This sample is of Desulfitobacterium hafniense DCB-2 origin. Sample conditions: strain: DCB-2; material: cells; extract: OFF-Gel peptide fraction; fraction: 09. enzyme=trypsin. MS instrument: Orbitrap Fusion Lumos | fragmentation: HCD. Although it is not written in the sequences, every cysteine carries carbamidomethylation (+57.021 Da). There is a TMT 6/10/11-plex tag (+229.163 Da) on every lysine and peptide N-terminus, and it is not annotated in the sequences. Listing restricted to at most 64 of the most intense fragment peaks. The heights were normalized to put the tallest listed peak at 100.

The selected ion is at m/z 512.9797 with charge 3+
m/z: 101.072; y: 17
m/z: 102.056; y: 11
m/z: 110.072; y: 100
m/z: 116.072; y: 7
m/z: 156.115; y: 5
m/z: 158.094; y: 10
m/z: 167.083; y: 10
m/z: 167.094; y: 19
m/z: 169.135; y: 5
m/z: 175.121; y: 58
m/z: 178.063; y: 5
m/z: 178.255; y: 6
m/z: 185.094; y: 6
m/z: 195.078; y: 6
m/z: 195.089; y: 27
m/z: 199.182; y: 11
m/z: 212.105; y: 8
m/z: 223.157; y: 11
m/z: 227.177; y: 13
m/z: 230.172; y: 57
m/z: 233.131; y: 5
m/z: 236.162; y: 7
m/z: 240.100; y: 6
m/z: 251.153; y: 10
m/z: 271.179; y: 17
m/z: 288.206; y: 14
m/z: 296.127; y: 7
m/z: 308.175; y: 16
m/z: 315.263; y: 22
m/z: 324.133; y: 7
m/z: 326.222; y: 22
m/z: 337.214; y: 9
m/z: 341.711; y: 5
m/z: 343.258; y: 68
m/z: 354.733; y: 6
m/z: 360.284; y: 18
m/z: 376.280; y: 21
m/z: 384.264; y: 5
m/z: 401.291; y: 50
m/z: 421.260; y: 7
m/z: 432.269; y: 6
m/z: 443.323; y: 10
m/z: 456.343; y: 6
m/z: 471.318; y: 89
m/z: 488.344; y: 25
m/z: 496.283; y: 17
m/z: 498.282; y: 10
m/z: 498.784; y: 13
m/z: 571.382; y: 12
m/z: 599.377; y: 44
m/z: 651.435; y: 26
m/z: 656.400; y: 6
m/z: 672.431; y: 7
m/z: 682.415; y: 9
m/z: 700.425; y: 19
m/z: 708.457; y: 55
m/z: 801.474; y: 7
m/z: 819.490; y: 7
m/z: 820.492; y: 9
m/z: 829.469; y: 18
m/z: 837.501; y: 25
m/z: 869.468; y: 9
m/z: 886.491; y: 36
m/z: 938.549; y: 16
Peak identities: y1 +R at 175.12; y2 +I at 288.21; y3 +L at 401.29; y5 +HL at 651.44; y5²⁺ at 326.22; y6 +G at 708.46; y6²⁺ at 354.73; y7 +E at 837.50; y8 +T at 938.55; b1 +L at 343.26; b2 +Q at 471.32; b3 +Q at 599.38; b4 +T at 700.43; b5 +E at 829.47; b6 +G at 886.49; y1-NH3 at 158.09; y2-NH3 at 271.18; y3-NH3 at 384.26; y7-H2O at 819.49; b4-H2O at 682.42; b6-NH3 at 869.47; a1 at 315.26; a2 at 443.32; a3 at 571.38; a4 at 672.43; a5 at 801.47; int GH-CO at 167.09; int GH at 195.09; int LL-CO at 199.18; int HL-CO at 223.16; int LL at 227.18; int HL at 251.15; int GHL at 308.18; int EGH at 324.13; int GHLL at 421.26; Q immonium at 101.07; E immonium at 102.06; H immonium at 110.07; tag ion at 230.17
Rank 1: LQQTEGHLLIR
Certainty: 0.99
Modified residues: only the fixed ones | Formula: C65[13C]4H118N19[15N]O19 | Error: +12.1 ppm | Backbone bonds with an ion: 9 of 10 | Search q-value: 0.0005 | Protein: Cyclic nucleotide-binding protein (Dhaf_3170, B8G1E0) | Protein positions: 167-177 | Taxon: Desulfitobacterium hafniense | Precursor neutral mass: 1535.917 Da